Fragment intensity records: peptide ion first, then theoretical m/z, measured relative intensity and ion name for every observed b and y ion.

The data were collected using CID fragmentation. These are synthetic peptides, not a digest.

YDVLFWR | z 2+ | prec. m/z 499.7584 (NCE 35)
  m/z: 175.12; Int: 9.0 y1
  m/z: 279.10; Int: 55.0 b2
  m/z: 311.18; Int: 2.0 y4++
  m/z: 361.20; Int: 34.0 y2
  m/z: 378.17; Int: 60.0 b3
  m/z: 418.23; Int: 2.0 y6++
  m/z: 491.25; Int: 67.0 b4
  m/z: 508.27; Int: 98.0 y3
  m/z: 621.35; Int: 100.0 y4
  m/z: 638.32; Int: 18.0 b5
  m/z: 720.42; Int: 99.0 y5
  m/z: 824.40; Int: 6.0 b6
  m/z: 835.45; Int: 10.0 y6

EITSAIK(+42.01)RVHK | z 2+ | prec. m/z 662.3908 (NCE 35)
  m/z: 243.13; Int: 4.0 b2
  m/z: 284.17; Int: 9.0 y2
  m/z: 344.18; Int: 5.0 b3
  m/z: 355.23; Int: 2.0 y5++
  m/z: 383.24; Int: 7.0 y3
  m/z: 393.22; Int: 1.0 b7++
  m/z: 431.21; Int: 19.0 b4
  m/z: 447.29; Int: 4.0 y7++
  m/z: 471.27; Int: 5.0 b8++
  m/z: 490.80; Int: 100.0 y8++
  m/z: 502.25; Int: 7.0 b5
  m/z: 520.81; Int: 3.0 b9++
  m/z: 539.34; Int: 21.0 y4
  m/z: 541.33; Int: 37.0 y9++
  m/z: 589.34; Int: 68.0 b10++
  m/z: 597.87; Int: 14.0 y10++
  m/z: 615.33; Int: 5.0 b6
  m/z: 709.45; Int: 22.0 y5
  m/z: 785.44; Int: 5.0 b7
  m/z: 822.53; Int: 19.0 y6
  m/z: 893.57; Int: 12.0 y7
  m/z: 941.54; Int: 14.0 b8
  m/z: 980.60; Int: 14.0 y8
  m/z: 1040.61; Int: 73.0 b9
  m/z: 1081.65; Int: 12.0 y9
  m/z: 1177.67; Int: 29.0 b10
  m/z: 1194.73; Int: 2.0 y10

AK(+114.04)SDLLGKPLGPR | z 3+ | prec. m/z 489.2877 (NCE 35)
  m/z: 270.17; Int: 15.0 y5++
  m/z: 272.17; Int: 2.0 y2
  m/z: 314.18; Int: 11.0 b2
  m/z: 315.17; Int: 2.0 b5++
  m/z: 329.19; Int: 7.0 y3
  m/z: 334.22; Int: 3.0 y6++
  m/z: 362.73; Int: 6.0 y7++
  m/z: 401.21; Int: 3.0 b3
  m/z: 419.27; Int: 5.0 y8++
  m/z: 442.28; Int: 6.0 y4
  m/z: 464.27; Int: 8.0 b8++
  m/z: 475.81; Int: 29.0 y9++
  m/z: 516.24; Int: 9.0 b4
  m/z: 533.32; Int: 9.0 y10++
  m/z: 539.33; Int: 100.0 y5
  m/z: 569.33; Int: 1.0 b10++
  m/z: 576.84; Int: 95.0 y11++
  m/z: 629.33; Int: 8.0 b5
  m/z: 667.42; Int: 4.0 y6
  m/z: 697.91; Int: 4.0 y12++
  m/z: 724.45; Int: 16.0 y7
  m/z: 742.41; Int: 20.0 b6
  m/z: 799.43; Int: 14.0 b7
  m/z: 837.53; Int: 1.0 y8
  m/z: 927.53; Int: 3.0 b8

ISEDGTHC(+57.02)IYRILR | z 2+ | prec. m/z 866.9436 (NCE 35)
  m/z: 401.29; Int: 2.0 y3
  m/z: 445.19; Int: 1.0 b4
  m/z: 497.29; Int: 2.0 y7++
  m/z: 557.39; Int: 3.0 y4
  m/z: 565.82; Int: 3.0 y8++
  m/z: 616.34; Int: 2.0 y9++
  m/z: 644.85; Int: 100.0 y10++
  m/z: 666.80; Int: 4.0 b11++
  m/z: 702.36; Int: 12.0 y11++
  m/z: 720.45; Int: 3.0 y5
  m/z: 723.35; Int: 2.0 b12++
  m/z: 740.32; Int: 1.0 b7
  m/z: 766.89; Int: 2.0 y12++
  m/z: 779.89; Int: 2.0 b13++
  m/z: 810.40; Int: 3.0 y13++
  m/z: 833.54; Int: 2.0 y6
  m/z: 993.57; Int: 1.0 y7
  m/z: 1013.44; Int: 1.0 b9
  m/z: 1445.68; Int: 1.0 b12
  m/z: 1558.77; Int: 6.0 b13

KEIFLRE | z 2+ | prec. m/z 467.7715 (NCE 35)
  m/z: 258.14; Int: 6.3 b2
  m/z: 304.16; Int: 6.3 y2
  m/z: 339.20; Int: 2.5 y5++
  m/z: 371.23; Int: 10.1 b3
  m/z: 394.24; Int: 21.5 b6++
  m/z: 403.72; Int: 5.1 y6++
  m/z: 417.25; Int: 11.4 y3
  m/z: 518.30; Int: 2.5 b4
  m/z: 564.31; Int: 43.0 y4
  m/z: 631.38; Int: 2.5 b5
  m/z: 677.40; Int: 88.6 y5
  m/z: 787.48; Int: 2.5 b6
  m/z: 806.44; Int: 100.0 y6

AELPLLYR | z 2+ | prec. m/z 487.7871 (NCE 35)
  m/z: 201.09; Int: 35.0 b2
  m/z: 314.17; Int: 43.0 b3
  m/z: 331.21; Int: 9.0 y5++
  m/z: 338.18; Int: 8.0 y2
  m/z: 387.75; Int: 43.0 y6++
  m/z: 411.22; Int: 2.0 b4
  m/z: 451.27; Int: 5.0 y3
  m/z: 452.27; Int: 4.0 y7++
  m/z: 524.31; Int: 2.0 b5
  m/z: 564.35; Int: 2.0 y4
  m/z: 637.39; Int: 6.0 b6
  m/z: 661.40; Int: 100.0 y5
  m/z: 774.49; Int: 27.0 y6
  m/z: 800.46; Int: 2.0 b7

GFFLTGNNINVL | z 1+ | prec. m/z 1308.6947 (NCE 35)
  m/z: 737.36; Int: 2.0 b7
  m/z: 743.40; Int: 3.0 y7
  m/z: 844.45; Int: 6.0 y8
  m/z: 851.40; Int: 2.0 b8
  m/z: 957.54; Int: 4.0 y9
  m/z: 964.49; Int: 23.0 b9
  m/z: 1078.53; Int: 7.0 b10
  m/z: 1104.60; Int: 5.0 y10
  m/z: 1177.60; Int: 100.0 b11
  m/z: 1251.67; Int: 2.0 y11

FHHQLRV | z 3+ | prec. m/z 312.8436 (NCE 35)
  m/z: 118.09; Int: 2.0 y1
  m/z: 211.60; Int: 14.0 b3++
  m/z: 258.17; Int: 20.0 y4++
  m/z: 274.19; Int: 21.0 y2
  m/z: 275.63; Int: 12.0 b4++
  m/z: 285.13; Int: 22.0 b2
  m/z: 326.70; Int: 41.0 y5++
  m/z: 332.17; Int: 2.0 b5++
  m/z: 387.27; Int: 20.0 y3
  m/z: 395.23; Int: 100.0 y6++
  m/z: 410.22; Int: 5.0 b6++
  m/z: 422.19; Int: 25.0 b3
  m/z: 515.33; Int: 17.0 y4

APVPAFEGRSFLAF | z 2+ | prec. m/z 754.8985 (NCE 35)
  m/z: 237.12; Int: 2.0 y2
  m/z: 268.17; Int: 6.0 b3
  m/z: 436.26; Int: 1.0 b5
  m/z: 580.30; Int: 4.0 b11++
  m/z: 583.32; Int: 3.0 b6
  m/z: 584.31; Int: 1.0 y5
  m/z: 621.32; Int: 100.0 y11++
  m/z: 636.84; Int: 31.0 b12++
  m/z: 670.85; Int: 21.0 y12++
  m/z: 672.36; Int: 40.0 b13++
  m/z: 712.37; Int: 4.0 b7
  m/z: 719.38; Int: 2.0 y13++
  m/z: 740.41; Int: 1.0 y6
  m/z: 797.43; Int: 9.0 y7
  m/z: 925.49; Int: 3.0 b9
  m/z: 926.47; Int: 9.0 y8
  m/z: 1012.52; Int: 2.0 b10
  m/z: 1073.54; Int: 10.0 y9
  m/z: 1144.58; Int: 4.0 y10
  m/z: 1159.59; Int: 4.0 b11
  m/z: 1241.63; Int: 76.0 y11
  m/z: 1272.67; Int: 6.0 b12
  m/z: 1340.70; Int: 3.0 y12

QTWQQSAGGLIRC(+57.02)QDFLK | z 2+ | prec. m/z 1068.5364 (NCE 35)
  m/z: 407.27; Int: 80.0 y3
  m/z: 522.29; Int: 13.3 y4
  m/z: 796.91; Int: 20.0 y14++
  m/z: 810.38; Int: 26.7 y6
  m/z: 860.94; Int: 13.3 y15++
  m/z: 865.41; Int: 13.3 b15++
  m/z: 938.94; Int: 26.7 b16++
  m/z: 953.98; Int: 66.7 y16++
  m/z: 966.48; Int: 53.3 y7
  m/z: 995.48; Int: 46.7 b17++
  m/z: 1004.51; Int: 80.0 y17++
  m/z: 1079.57; Int: 20.0 y8
  m/z: 1192.65; Int: 13.3 y9
  m/z: 1249.67; Int: 26.7 y10
  m/z: 1306.69; Int: 46.7 y11
  m/z: 1326.69; Int: 20.0 b12
  m/z: 1377.73; Int: 33.3 y12
  m/z: 1464.76; Int: 46.7 y13
  m/z: 1592.82; Int: 20.0 y14
  m/z: 1614.78; Int: 13.3 b14
  m/z: 1729.81; Int: 100.0 b15
  m/z: 1876.88; Int: 13.3 b16

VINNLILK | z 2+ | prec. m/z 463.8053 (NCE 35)
  m/z: 147.11; Int: 4.0 y1
  m/z: 213.16; Int: 21.0 b2
  m/z: 260.20; Int: 7.0 y2
  m/z: 327.20; Int: 2.0 b3
  m/z: 373.28; Int: 8.0 y3
  m/z: 414.27; Int: 4.0 y7++
  m/z: 441.25; Int: 6.0 b4
  m/z: 486.36; Int: 2.0 y4
  m/z: 554.33; Int: 3.0 b5
  m/z: 600.41; Int: 6.0 y5
  m/z: 667.41; Int: 5.0 b6
  m/z: 714.45; Int: 100.0 y6
  m/z: 780.50; Int: 4.0 b7
  m/z: 827.53; Int: 6.0 y7

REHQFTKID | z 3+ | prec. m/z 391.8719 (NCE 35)
  m/z: 134.04; Int: 9.0 y1
  m/z: 212.11; Int: 16.0 b3++
  m/z: 247.13; Int: 10.0 y2
  m/z: 276.14; Int: 61.0 b4++
  m/z: 286.15; Int: 15.0 b2
  m/z: 312.17; Int: 11.0 y5++
  m/z: 349.67; Int: 11.0 b5++
  m/z: 375.22; Int: 12.0 y3
  m/z: 376.20; Int: 31.0 y6++
  m/z: 400.20; Int: 4.0 b6++
  m/z: 423.21; Int: 100.0 b3
  m/z: 444.73; Int: 8.0 y7++
  m/z: 464.24; Int: 27.0 b7++
  m/z: 476.27; Int: 25.0 y4
  m/z: 509.25; Int: 2.0 y8++
  m/z: 520.79; Int: 20.0 b8++
  m/z: 551.27; Int: 11.0 b4
  m/z: 623.34; Int: 30.0 y5
  m/z: 698.34; Int: 2.0 b5
  m/z: 751.40; Int: 3.0 y6
  m/z: 799.38; Int: 6.0 b6

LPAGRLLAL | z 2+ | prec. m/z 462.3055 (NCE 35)
  m/z: 203.14; Int: 4.0 y2
  m/z: 211.14; Int: 5.0 b2
  m/z: 282.18; Int: 1.0 b3
  m/z: 304.70; Int: 3.0 b6++
  m/z: 357.24; Int: 2.0 y7++
  m/z: 361.24; Int: 5.0 b7++
  m/z: 396.76; Int: 34.0 b8++
  m/z: 405.76; Int: 100.0 y8++
  m/z: 429.31; Int: 2.0 y4
  m/z: 495.30; Int: 1.0 b5
  m/z: 608.39; Int: 3.0 b6
  m/z: 642.43; Int: 5.0 y6
  m/z: 713.47; Int: 20.0 y7
  m/z: 721.47; Int: 9.0 b7
  m/z: 792.51; Int: 9.0 b8
  m/z: 810.52; Int: 5.0 y8